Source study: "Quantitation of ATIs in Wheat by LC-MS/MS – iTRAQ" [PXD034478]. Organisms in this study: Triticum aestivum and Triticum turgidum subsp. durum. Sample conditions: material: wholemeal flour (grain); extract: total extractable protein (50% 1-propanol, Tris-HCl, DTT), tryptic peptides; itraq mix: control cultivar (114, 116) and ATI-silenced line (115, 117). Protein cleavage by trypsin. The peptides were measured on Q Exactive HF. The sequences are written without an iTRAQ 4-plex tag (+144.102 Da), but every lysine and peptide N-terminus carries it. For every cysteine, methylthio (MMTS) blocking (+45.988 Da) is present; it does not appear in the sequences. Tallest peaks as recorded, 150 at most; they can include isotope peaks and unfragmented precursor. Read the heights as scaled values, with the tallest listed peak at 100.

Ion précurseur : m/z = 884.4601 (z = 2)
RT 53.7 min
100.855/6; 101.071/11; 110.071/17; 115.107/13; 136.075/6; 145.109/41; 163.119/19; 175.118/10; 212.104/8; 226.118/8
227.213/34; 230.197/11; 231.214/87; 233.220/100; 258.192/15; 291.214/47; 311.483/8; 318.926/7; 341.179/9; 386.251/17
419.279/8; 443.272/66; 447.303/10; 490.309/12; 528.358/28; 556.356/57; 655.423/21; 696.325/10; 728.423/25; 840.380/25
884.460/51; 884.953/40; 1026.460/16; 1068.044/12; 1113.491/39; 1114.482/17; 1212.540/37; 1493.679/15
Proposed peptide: LQGIVSWGSGCAQK [secure]
Error: +0.3 ppm; Bonds covered: 10 of 13; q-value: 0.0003; Source protein: Serine protease 1 (PRSS1, P00760); Neutral mass: 1766.906 Da; Order not shown by the fragments: G8-S9, G10-C11, A12-Q13
Assignments: y1 at 291.214, y3 at 490.309, y5 at 696.325, y7 at 840.380, y8 at 1026.460, y9 at 1113.491, b1 at 258.192, b2 at 386.251, b3 at 443.272, b4 at 556.356, b5 at 655.423, a1 at 230.197, a4 at 528.358, parent^2+ at 884.460, imm. Q at 101.071, whole tag at 145.109, tag reporter at 115.107